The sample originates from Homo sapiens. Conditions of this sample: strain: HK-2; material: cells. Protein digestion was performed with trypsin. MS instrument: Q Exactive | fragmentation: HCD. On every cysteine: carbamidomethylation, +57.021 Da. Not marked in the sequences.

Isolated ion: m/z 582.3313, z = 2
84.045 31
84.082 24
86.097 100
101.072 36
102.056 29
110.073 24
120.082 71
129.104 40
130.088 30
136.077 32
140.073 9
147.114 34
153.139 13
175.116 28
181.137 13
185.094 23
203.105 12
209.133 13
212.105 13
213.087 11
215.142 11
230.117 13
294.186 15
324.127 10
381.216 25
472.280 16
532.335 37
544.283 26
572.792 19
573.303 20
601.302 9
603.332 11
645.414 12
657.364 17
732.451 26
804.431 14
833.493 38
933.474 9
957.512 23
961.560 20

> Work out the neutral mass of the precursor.
1162.648 Da, found by subtracting 1.00728 from the m/z and multiplying the difference by 2.

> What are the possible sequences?
TTQTSLPLFR (99%)

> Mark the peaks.
- 86.10: imm. L/I
- 120.08: imm. F
- 833.49: y7
- 532.34: y4
- 101.07: imm. Q
- 84.05: imm. Q-NH3
- 175.12: y1
- 732.45: y6
- 185.09: b2-H2O
- 961.56: y8
- 472.28: y8-H2O++
- 645.41: y5
- 203.11: b2

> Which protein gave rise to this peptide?
Sorting nexin-1 (SNX1, Q13596), residues 168 to 177.

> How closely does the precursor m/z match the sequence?
Theory gives m/z 582.3246; the error is then +11.5 ppm.